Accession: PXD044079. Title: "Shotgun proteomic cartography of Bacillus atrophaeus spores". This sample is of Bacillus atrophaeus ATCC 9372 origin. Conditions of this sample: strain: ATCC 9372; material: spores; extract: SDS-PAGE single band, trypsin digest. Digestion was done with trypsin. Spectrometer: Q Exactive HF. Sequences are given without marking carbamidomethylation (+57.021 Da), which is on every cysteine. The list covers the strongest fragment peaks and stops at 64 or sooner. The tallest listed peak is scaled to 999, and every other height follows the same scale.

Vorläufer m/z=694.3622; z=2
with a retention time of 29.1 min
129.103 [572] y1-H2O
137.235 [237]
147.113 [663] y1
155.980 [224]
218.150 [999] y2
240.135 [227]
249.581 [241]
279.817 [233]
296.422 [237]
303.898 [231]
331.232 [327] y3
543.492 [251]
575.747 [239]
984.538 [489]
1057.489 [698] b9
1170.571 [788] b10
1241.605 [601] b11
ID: EAQRENESLLAK
Estimated probability: 90%
Formula: C57H98N18O22
Cleavages seen: 3 of 11
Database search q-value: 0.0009
Protein match: Alanine--tRNA ligase (alaS, A0ABN3ZBS1)
Residues: 743-754
Precursor neutral mass: 1386.710 Da
Order not fixed by the main ion series: E1-L9